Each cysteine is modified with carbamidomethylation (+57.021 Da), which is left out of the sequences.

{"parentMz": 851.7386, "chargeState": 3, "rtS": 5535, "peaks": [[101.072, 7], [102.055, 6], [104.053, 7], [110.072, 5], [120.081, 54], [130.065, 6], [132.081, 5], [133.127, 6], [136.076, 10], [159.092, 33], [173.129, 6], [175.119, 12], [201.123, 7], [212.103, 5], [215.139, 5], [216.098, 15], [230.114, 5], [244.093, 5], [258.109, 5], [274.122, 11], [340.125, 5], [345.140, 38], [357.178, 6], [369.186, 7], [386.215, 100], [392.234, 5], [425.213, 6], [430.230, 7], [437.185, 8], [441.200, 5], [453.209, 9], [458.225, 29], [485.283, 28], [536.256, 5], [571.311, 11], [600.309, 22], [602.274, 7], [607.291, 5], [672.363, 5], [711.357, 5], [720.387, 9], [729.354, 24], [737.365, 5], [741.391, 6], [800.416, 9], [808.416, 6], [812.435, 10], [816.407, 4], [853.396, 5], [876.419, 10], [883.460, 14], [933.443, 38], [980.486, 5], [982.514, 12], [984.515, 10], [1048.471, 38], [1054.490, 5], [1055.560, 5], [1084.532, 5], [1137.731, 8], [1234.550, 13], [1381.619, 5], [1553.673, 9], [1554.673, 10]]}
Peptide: TNEIITGATVGDFWDGFEDVPNR
Match probability: 0.99
PTMs: none; Monoisotopic mass: 2552.1819 Da; Mass error: +4.7 ppm; Share of listed intensity explained: 75%; Backbone bonds with an ion: 17 of 22; From protein: Lysine-specific demethylase 3A (KDM3A, Q9Y4C1); Location: 1011-1033
Peak assignments: 386.215 is y3; 120.081 is F immonium; 1048.471 is y9; 345.140 is b3; 933.443 is y8; 159.092 is W immonium; 458.225 is b4; 485.283 is y4; 729.354 is y6; 600.309 is y5; 216.098 is b2; 883.460 is b9-H2O; 1234.550 is y10; 175.119 is y1; 982.514 is b10-H2O; 571.311 is b5; 1554.673 is y13 M+1; 876.419 is y7; 1553.673 is y13; 800.416 is b8; 201.123 is internal TV; 369.186 is y3-NH3; 430.230 is a4; 102.055 is E immonium; 357.178 is internal NEI; 173.129 is internal TV-CO; 672.363 is b6; 1381.619 is y11; 212.103 is internal PN; 441.200 is b4-NH3; 244.093 is internal NE; 230.114 is internal TGA; 215.139 is internal IT

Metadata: Sample: Homo sapiens. Sample details: extract: whole proteome; method: triplex SILAC (light/medium/heavy), basic reversed-phase fractionation, Q Exactive; silac mix: light DMSO, medium lenalidomide 1 uM, heavy lenalidomide 10 uM; fraction: 06. Proteolysis: trypsin. Fragmentation | HCD.